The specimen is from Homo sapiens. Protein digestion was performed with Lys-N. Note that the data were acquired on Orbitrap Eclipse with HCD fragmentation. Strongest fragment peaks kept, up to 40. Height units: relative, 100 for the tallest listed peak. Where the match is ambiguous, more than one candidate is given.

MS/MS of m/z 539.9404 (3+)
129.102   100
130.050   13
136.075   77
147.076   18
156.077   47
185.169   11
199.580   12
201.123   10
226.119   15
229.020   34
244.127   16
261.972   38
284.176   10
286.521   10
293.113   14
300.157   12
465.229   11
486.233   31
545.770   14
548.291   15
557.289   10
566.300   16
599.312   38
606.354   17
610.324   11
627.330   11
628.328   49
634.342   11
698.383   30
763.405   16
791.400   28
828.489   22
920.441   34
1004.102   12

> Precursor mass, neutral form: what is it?
That works out to 1616.799 Da: (m/z − 1.00728) × 3.

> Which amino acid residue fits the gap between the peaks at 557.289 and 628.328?
Gap of 71.039 observed, consistent with residue mass 71.037 for alanine (A).

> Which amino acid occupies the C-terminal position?
It is histidine (H).

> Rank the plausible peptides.
KEVAEAYEVLSDKH 99%

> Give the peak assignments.
136.08: imm Y, 156.08: y1, 201.12: LS internal, 244.13: DK internal, 284.18: y2, 293.11: YE internal, 300.16: y5++, 486.23: y4, 557.29: b5, 599.31: y5, 610.32: b11++, 628.33: b6, 698.38: y6, 791.40: b7, 920.44: b8

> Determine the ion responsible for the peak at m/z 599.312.
m/z 599.312, ion y5, the last 5 residues (LSDKH), charge 1+.